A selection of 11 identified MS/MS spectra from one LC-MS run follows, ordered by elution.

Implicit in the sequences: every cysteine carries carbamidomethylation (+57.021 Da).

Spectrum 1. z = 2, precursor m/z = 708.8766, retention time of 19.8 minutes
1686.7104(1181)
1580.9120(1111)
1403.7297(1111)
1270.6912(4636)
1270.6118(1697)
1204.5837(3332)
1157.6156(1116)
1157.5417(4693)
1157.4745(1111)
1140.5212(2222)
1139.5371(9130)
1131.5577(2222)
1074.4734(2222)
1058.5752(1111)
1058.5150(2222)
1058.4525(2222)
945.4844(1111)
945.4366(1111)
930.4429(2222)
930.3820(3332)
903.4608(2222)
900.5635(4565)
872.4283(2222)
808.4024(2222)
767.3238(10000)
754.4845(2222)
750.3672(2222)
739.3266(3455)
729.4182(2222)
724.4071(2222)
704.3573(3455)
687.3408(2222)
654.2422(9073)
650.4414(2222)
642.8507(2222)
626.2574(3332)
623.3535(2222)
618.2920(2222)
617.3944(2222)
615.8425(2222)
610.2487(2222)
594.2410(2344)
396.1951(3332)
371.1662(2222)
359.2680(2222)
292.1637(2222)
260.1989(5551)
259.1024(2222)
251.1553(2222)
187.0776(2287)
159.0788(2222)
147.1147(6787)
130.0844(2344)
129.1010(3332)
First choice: DADSQHIYKVLK (high, 99%)
Fragment ions:
  147.1147 y1
  260.1989 y2
  359.2680 y3
  900.5635 y7
  615.8425 y10 2+
  654.2422 b6
  767.3238 b7
  930.3820 b8
  1157.5417 b10
  1270.6118 b11
  129.1010 y1-H2O
  130.0844 y1-NH3
  642.8507 y11-NH3 2+
  1139.5371 b10-H2O
  1140.5212 b10-NH3
  159.0788 a2
  292.1637 YK internal

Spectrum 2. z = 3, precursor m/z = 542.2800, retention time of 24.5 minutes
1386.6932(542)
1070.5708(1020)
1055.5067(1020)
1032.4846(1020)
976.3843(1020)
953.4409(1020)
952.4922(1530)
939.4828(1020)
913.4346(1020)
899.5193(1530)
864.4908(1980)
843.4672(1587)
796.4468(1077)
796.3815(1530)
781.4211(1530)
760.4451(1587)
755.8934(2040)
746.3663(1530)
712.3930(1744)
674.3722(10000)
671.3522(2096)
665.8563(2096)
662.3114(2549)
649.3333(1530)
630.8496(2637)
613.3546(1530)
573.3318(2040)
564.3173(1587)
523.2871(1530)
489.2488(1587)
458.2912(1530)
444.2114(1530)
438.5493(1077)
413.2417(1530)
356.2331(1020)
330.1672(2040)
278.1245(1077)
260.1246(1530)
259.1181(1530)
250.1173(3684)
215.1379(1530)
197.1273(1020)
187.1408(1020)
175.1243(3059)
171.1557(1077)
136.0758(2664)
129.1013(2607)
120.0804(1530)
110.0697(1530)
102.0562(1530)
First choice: NYSDTELEKITRR (fairly high, 90%)
Fragment ions:
  458.2912 y7 2+
  573.3318 y9 2+
  630.8496 y10 2+
  674.3722 y11 2+
  755.8934 y12 2+
  665.8563 y11-NH3 2+
  250.1173 a2
  102.0562 Imm-E
  136.0758 Imm-Y

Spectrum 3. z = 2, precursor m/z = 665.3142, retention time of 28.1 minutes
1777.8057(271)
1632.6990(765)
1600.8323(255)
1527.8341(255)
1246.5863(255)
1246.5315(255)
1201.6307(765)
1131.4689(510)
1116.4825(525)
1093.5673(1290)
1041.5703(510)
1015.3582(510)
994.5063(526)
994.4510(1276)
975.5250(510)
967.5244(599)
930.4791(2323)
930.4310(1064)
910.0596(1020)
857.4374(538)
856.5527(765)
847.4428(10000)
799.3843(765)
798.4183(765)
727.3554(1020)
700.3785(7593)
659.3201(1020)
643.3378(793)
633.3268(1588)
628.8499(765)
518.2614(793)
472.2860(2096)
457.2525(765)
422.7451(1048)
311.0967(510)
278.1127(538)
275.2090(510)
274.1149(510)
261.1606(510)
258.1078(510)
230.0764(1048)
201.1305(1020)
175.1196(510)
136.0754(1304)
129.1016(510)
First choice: TAYM[+15.9949]FGGNPTVR (fairly high, 90%)
Fragment ions:
  175.1196 y1
  472.2860 y4
  700.3785 y7
  847.4428 y8
  930.4791 y9-CH4SO
  136.0754 Imm-Y

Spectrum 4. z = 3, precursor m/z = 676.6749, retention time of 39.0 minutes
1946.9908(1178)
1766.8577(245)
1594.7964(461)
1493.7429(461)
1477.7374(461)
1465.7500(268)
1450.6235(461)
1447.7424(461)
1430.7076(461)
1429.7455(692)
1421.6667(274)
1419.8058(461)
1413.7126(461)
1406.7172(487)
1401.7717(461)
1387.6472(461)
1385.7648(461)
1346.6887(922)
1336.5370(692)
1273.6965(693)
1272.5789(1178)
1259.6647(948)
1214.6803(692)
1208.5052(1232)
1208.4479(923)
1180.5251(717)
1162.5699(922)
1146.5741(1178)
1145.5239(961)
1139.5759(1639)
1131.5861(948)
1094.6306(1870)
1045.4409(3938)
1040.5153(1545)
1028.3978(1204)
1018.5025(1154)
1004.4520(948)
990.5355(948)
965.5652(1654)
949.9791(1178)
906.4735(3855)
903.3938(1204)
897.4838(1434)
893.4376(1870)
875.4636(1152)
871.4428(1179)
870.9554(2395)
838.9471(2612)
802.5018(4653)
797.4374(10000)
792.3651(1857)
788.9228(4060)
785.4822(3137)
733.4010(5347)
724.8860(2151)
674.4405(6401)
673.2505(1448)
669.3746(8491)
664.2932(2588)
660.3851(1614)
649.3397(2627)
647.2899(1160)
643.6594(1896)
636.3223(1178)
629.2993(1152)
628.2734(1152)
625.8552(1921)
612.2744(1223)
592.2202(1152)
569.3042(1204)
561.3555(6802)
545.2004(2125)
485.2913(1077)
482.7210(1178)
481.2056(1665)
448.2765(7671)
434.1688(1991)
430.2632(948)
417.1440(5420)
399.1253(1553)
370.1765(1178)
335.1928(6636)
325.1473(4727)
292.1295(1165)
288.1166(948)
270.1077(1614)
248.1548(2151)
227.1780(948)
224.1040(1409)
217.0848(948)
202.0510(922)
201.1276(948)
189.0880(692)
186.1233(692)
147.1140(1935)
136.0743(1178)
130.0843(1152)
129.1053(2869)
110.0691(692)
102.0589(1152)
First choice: ESAM[+15.9949]QQSREYQLLLSTK (high, 99%)
Fragment ions:
  147.1140 y1
  335.1928 y3
  448.2765 y4
  561.3555 y5
  674.4405 y6
  802.5018 y7
  965.5652 y8
  1094.6306 y9
  625.8552 y10 2+
  669.3746 y11 2+
  733.4010 y12 2+
  797.4374 y13 2+
  870.9554 y14 2+
  906.4735 y15 2+
  949.9791 y16 2+
  217.0848 b2
  288.1166 b3
  130.0843 y1-NH3
  430.2632 y4-H2O
  785.4822 y7-NH3
  724.8860 y12-NH3 2+
  788.9228 y13-NH3 2+
  838.9471 y14-CH4SO 2+
  270.1077 b3-H2O
  417.1440 b4-H2O
  545.2004 b5-H2O
  673.2505 b6-H2O
  1045.4409 b9-H2O
  1208.5052 b10-H2O
  1336.5370 b11-H2O
  1450.6235 b12-NH3
  189.0880 a2
  292.1295 YQ internal
  434.1688 SAM[+15.9949]Q internal
  136.0743 Imm-Y

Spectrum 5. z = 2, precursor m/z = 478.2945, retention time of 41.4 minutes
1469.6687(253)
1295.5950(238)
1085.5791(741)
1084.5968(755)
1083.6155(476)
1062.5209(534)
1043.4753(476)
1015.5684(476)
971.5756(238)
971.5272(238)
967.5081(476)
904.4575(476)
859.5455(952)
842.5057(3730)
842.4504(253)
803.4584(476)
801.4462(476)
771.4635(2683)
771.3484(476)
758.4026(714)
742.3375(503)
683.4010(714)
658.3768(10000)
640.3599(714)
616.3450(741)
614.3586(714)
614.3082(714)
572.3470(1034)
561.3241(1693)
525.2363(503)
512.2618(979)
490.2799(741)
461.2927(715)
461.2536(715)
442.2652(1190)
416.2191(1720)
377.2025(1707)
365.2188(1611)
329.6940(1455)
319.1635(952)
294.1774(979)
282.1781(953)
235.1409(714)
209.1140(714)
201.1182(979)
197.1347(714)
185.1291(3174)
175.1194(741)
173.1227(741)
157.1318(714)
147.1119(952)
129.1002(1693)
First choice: IALPALTEK (high, 99%)
Fragment ions:
  147.1119 y1
  377.2025 y3
  490.2799 y4
  561.3241 y5
  658.3768 y6
  329.6940 y6 2+
  771.4635 y7
  842.5057 y8
  185.1291 b2
  640.3599 y6-H2O
  157.1318 a2

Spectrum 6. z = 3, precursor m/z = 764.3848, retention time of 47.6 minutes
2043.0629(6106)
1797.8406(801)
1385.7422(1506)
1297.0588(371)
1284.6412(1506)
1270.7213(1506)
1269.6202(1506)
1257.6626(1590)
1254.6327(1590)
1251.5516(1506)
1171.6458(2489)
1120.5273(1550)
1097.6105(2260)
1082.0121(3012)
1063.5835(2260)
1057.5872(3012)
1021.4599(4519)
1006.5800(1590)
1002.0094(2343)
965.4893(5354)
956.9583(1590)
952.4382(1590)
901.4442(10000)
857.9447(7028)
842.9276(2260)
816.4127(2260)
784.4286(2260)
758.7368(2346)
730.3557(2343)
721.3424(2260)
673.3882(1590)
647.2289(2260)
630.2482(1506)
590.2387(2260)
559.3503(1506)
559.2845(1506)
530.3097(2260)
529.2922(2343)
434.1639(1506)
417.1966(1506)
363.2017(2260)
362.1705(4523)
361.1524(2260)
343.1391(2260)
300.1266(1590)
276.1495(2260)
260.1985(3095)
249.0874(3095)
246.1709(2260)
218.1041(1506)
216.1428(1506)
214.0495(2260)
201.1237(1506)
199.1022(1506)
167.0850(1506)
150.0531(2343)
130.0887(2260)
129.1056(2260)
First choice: KCTVLRDALNVDGQNTMDIK (fairly high, 90%)
Fragment ions:
  260.1985 y2
  721.3424 y6
  1021.4599 y9
  1120.5273 y10
  1002.0094 y18 2+
  1082.0121 y19 2+
  1057.5872 b9
  529.2922 b9 2+
  1171.6458 b10
  1385.7422 b12
  842.9276 b15 2+
  130.0887 y1-NH3
  361.1524 CTV internal

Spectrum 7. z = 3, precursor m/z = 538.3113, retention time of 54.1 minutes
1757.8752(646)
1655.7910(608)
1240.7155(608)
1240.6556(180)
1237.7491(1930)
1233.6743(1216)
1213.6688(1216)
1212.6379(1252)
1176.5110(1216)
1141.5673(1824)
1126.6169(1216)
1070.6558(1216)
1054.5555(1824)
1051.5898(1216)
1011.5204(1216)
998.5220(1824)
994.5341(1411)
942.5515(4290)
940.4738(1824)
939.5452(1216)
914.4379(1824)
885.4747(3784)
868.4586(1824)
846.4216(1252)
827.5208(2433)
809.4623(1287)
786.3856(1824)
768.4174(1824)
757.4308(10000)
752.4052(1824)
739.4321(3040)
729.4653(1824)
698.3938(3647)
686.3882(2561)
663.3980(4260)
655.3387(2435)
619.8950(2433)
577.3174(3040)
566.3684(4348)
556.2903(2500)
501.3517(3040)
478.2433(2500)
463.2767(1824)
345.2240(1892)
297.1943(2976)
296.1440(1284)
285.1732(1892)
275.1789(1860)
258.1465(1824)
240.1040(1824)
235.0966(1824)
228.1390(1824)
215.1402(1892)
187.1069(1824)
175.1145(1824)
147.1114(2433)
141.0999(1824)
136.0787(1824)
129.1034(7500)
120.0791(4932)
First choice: VSTSPAKDVLNILQK (high, 99%)
Fragment ions:
  147.1114 y1
  827.5208 y7
  942.5515 y8
  1070.6558 y9
  663.3980 y12 2+
  757.4308 y14 2+
  187.1069 b2
  786.3856 b8
  885.4747 b9
  129.1034 y1-H2O
  258.1465 y2-NH3
  463.2767 y8-NH3 2+

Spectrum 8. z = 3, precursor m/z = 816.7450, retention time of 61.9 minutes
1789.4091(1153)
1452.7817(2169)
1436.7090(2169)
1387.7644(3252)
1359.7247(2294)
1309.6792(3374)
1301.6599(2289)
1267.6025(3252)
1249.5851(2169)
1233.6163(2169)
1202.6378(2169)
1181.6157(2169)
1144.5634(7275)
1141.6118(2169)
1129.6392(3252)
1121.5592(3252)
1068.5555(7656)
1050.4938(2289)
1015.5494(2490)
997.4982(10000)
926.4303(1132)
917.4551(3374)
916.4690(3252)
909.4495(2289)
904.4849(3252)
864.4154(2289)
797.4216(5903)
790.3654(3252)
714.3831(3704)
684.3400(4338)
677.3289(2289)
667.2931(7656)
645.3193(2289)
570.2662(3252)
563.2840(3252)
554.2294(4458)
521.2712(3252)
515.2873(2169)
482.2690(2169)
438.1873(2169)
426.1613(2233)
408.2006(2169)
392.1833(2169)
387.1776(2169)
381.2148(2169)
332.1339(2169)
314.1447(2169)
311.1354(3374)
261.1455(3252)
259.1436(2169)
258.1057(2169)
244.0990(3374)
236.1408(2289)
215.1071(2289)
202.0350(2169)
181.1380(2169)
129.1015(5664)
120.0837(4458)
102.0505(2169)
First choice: [-17.0265]-QAQDQLKSQEQLAAELAEHTAR (fairly high, 90%)
Fragment ions:
  684.3400 y6
  797.4216 y7
  997.4982 y9
  1068.5555 y10
  1181.6157 y11
  1309.6792 y12
  311.1354 b3
  426.1613 b4
  554.2294 b5
  667.2931 b6
  570.2662 b10 2+
  1267.6025 b11
  909.4495 y8-NH3
  864.4154 b8-H2O
  1249.5851 b11-H2O

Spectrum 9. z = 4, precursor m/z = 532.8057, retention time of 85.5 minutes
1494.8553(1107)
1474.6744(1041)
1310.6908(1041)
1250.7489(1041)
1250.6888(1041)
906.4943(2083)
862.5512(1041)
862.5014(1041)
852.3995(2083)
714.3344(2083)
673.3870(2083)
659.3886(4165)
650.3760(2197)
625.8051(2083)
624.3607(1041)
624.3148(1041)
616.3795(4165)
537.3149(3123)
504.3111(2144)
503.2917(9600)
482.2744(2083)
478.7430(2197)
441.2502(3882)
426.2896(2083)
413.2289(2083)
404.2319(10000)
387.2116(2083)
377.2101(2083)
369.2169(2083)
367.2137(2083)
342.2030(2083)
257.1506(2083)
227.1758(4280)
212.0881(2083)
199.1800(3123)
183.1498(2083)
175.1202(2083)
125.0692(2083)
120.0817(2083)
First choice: IIDPFTIKPLDASTIVASAR (fairly high, 90%)
Fragment ions:
  175.1202 y1
  404.2319 y4
  503.2917 y5
  616.3795 y6
  227.1758 b2
  342.2030 b3
  199.1800 a2
  120.0817 Imm-F

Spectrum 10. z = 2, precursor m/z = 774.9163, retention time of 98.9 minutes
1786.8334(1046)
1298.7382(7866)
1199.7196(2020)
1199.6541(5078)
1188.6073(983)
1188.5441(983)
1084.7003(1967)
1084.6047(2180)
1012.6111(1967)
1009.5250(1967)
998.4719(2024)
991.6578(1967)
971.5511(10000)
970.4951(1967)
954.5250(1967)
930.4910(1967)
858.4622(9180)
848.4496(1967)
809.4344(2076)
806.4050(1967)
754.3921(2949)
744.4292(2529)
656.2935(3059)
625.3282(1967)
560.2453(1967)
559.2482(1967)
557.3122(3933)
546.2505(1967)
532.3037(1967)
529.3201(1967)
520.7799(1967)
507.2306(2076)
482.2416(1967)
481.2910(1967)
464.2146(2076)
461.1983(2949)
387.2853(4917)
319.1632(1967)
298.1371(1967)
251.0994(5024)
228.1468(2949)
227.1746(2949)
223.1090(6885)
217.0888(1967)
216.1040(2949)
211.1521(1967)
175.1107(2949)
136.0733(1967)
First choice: SYVDLLNLEDVLR (fairly high, 90%)
Fragment ions:
  744.4292 y6
  858.4622 y7
  971.5511 y8
  1199.6541 y10
  1298.7382 y11
  251.0994 b2
  954.5250 y8-NH3
  223.1090 a2
  136.0733 Imm-Y

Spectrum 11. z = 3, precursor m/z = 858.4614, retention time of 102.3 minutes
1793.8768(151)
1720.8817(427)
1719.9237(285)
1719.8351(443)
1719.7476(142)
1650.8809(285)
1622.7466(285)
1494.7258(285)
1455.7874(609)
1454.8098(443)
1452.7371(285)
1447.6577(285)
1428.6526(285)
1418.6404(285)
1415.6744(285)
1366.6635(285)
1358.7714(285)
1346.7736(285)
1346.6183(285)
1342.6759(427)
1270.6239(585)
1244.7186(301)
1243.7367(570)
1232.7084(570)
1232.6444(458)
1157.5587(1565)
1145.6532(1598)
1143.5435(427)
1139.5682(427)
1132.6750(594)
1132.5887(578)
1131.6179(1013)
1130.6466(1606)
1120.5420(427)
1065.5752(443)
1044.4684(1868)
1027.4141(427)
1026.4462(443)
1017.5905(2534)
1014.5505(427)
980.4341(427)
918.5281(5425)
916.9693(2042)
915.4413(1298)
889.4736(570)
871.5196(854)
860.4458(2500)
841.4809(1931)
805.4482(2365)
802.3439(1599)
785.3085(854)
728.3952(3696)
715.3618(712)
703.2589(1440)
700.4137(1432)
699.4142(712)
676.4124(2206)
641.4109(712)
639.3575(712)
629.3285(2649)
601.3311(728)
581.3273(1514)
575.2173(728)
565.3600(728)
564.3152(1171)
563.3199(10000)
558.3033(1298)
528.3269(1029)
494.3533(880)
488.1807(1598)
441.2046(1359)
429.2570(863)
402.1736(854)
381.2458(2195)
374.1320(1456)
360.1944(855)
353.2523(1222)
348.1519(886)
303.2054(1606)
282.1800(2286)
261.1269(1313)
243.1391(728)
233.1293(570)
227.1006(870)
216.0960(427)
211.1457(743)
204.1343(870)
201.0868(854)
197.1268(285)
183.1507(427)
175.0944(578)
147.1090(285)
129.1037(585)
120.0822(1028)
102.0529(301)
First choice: AQFPLALIPEM[+15.9949]NSQVLELPYVGK (high, 99%)
Fragment ions:
  204.1343 y2
  303.2054 y3
  563.3199 y5
  676.4124 y6
  805.4482 y7
  918.5281 y8
  1017.5905 y9
  1145.6532 y10
  1232.7084 y11
  1719.8351 y15
  860.4458 y15 2+
  916.9693 y16 2+
  1065.5752 y19 2+
  129.1037 y1-H2O
  282.1800 PLA internal
  360.1944 PYV internal
  488.1807 PEM[+15.9949]N internal
  575.2173 PEM[+15.9949]NS internal
  120.0822 Imm-F

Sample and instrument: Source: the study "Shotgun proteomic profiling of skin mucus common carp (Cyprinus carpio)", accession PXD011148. Derived from Cyprinus carpio. Mucus solubilized in urea/thiourea/CHAPS lysis buffer, sonicated; 1D SDS-PAGE, silver staining, in-gel trypsin digestion; nano-LC on a 25 cm PepMap C18 column, TripleTOF 5600+ with IDA library runs and SWATH quantification. Experimental condition: material: skin mucus; treatment: Ichthyophthirius multifiliis exposure by cohabitation; time: 1 day post-exposure; group: exposed 1 day. Protein cleavage by trypsin. Instrument | TripleTOF 5600.